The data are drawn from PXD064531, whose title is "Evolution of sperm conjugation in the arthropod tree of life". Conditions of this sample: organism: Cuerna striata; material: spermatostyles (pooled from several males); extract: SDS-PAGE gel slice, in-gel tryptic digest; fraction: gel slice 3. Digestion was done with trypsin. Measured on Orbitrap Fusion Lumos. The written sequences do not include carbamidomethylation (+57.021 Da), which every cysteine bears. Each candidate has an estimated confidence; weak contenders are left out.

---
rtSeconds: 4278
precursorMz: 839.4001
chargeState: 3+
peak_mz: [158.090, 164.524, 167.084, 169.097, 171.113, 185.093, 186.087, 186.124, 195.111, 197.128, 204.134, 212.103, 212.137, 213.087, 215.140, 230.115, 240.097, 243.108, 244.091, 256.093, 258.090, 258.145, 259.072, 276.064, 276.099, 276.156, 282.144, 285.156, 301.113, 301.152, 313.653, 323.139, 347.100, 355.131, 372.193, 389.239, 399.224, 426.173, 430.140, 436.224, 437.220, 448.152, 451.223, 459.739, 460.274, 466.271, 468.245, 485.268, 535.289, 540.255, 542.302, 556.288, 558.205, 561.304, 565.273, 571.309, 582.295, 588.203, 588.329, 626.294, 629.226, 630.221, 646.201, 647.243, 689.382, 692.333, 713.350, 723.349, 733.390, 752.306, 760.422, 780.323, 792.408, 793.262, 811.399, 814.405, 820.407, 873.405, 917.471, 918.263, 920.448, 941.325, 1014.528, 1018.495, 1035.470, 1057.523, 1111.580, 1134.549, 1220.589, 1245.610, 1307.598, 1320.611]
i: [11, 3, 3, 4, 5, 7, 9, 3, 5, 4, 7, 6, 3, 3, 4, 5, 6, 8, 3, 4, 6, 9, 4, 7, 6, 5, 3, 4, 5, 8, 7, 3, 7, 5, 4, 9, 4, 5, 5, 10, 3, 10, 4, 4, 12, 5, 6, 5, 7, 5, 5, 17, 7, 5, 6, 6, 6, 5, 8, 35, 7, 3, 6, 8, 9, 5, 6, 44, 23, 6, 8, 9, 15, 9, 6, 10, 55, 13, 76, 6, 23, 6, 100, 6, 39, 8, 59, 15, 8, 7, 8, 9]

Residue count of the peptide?
The peptide has 24 residues.

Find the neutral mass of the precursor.
Neutral mass = 3 × (m/z − 1.00728) = 2515.178 Da.

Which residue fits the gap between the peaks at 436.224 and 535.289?
Taking the difference yields 99.065, in agreement with valine (V), residue mass 99.068.

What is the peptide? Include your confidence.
{"APTPVCPPPPCACPPPSPTVTMGK": "99%"}

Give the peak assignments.
169.10 → b_2
185.09 → int. PS
186.12 → y_2-H2O
195.11 → int. PP
197.13 → int. PV
204.13 → y_2
258.09 → int. CP
282.14 → int. PPS
399.22 → int. PTVT
436.22 → y_4
466.27 → b_5
535.29 → y_5
556.29 → y_11 2+
626.29 → b_6
723.35 → b_7
733.39 → y_7
792.41 → a_8
820.41 → b_8
917.47 → b_9
1014.53 → b_10
1111.58 → y_11

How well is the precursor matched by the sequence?
Since the calculated m/z is 839.3983, the error works out to +2.1 ppm.

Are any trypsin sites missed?
None.

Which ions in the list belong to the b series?
b2, b5, b6, b7, b8, b9 and b10.

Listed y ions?
y2, y4, y5, y7 and y11.